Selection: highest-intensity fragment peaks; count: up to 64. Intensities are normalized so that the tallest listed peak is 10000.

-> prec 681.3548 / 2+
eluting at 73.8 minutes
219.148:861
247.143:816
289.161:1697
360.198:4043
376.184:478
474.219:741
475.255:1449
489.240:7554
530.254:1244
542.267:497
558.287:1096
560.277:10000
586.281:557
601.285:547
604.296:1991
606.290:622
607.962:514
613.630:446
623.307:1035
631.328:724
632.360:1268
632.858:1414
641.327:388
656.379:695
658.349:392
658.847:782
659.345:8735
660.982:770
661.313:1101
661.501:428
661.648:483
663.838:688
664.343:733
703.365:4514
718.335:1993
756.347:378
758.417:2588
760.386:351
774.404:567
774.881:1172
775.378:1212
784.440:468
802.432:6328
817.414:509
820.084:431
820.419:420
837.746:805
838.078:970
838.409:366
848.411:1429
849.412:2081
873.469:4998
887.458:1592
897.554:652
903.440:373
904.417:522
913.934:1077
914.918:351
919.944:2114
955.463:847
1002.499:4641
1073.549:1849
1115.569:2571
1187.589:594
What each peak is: 289.161 y2 +NR; 360.198 y3 +A; 489.240 y4 +E; 560.277 y5 +A; 659.345 y6 +V; 758.417 y7 +V; 887.458 y8 +E; 1115.569 y10 +LD; 558.287 y10++; 247.143 b2 +VF; 475.255 b4 +LD; 604.296 b5 +E; 703.365 b6 +V; 802.432 b7 +V; 873.469 b8 +A; 1073.549 b10 +EA; 1187.589 b11 +N; 542.267 y5-H2O; 623.307 y11-NH3++; 586.281 b5-H2O; 219.148 a2; 376.184 int. FLD
Sequence: VFLDEVVAEANR - 0.99
Mods: none
Chemical formula: C60H96N16O20
Monoisotopic mass: 1360.6987 Da
Mass error: -2.7 ppm
Matched intensity: 64%
Cleavages seen: 9 of 11
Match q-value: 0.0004
Residues whose order the peaks leave open: V1-F2, L3-D4

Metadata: Proteins were subjected to digestion with trypsin. Note that the data were acquired on LTQ Orbitrap Velos with CID fragmentation.